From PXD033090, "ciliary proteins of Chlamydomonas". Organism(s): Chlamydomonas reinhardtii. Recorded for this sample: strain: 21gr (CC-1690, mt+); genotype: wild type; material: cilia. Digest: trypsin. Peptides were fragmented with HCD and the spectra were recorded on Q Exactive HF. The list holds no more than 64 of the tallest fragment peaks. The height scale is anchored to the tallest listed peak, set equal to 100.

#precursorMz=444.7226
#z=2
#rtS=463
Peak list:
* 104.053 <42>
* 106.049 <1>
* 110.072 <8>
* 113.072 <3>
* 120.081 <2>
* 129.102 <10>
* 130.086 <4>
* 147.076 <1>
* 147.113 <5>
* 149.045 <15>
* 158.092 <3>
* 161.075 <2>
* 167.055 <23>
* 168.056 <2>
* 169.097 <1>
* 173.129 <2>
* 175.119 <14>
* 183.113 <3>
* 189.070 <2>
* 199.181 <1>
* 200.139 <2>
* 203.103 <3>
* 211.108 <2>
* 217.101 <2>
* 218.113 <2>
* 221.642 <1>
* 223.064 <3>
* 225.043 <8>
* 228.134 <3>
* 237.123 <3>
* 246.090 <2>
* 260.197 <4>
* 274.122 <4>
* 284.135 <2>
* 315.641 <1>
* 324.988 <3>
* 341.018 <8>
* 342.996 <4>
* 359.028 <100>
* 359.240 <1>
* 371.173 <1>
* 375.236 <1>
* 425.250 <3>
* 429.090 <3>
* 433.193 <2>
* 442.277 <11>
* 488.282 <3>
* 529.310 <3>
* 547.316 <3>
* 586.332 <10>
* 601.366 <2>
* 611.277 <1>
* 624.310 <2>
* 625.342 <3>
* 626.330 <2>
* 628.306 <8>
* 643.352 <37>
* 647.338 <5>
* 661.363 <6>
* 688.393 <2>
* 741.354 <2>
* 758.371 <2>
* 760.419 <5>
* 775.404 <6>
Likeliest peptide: GGMGGSPAVR
Confidence: very high
Other candidates: none in contention
Elemental formula: C35H61N13O12S
Calculated mass: 887.4283 Da
Precursor error: +2.6 ppm
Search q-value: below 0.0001
Neutral mass: 887.431 Da
Interpreted peaks: 104.053 M immonium, 158.092 y1-NH3, 175.119 y1, 246.090 b3, 425.250 y4-NH3, 442.277 y4, 529.310 y5, 586.332 y6, 625.342 y7-H2O, 626.330 y7-NH3, 643.352 y7